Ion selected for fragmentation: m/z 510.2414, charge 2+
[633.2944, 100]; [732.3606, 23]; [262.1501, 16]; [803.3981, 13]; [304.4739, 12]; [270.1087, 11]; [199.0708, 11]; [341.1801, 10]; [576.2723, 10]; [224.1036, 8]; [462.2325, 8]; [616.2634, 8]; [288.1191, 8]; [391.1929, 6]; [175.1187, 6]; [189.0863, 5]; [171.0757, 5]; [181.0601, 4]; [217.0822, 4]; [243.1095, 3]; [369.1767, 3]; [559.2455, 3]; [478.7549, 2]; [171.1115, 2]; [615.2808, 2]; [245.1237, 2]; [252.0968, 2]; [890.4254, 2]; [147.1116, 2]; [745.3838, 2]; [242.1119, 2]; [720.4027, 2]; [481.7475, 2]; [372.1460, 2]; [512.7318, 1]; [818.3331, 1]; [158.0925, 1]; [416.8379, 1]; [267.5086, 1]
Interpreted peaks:
- y1 +K, 147.11
- y5, 576.27
- y6 +R, 732.36
- y7 +A, 803.40
- y8 +S, 890.43
- b2 +ES, 217.08
- b3 +A, 288.12
- y5-17, 559.25
- b2-18, 199.07
- b3-18, 270.11
- a2, 189.09
Best match: ESARQDEGK
Confidence: favoured, 80%
Observed mass: 1018.468 Da

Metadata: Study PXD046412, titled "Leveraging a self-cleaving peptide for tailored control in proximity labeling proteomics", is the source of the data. The sample was sourced from Homo sapiens. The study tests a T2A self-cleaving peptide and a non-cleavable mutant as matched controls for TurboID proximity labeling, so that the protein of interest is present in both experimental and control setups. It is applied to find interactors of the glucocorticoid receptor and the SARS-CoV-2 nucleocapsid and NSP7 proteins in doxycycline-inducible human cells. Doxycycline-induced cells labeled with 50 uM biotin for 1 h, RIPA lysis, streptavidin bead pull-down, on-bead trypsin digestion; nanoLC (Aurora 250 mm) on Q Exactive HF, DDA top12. Recorded for this sample: material: cells; extract: streptavidin pull-down of biotinylated proteins. For digestion, trypsin was used. MS used: Q Exactive HF. Fragment m/z values are singly charged equivalents where a charge could be assigned, and as recorded otherwise.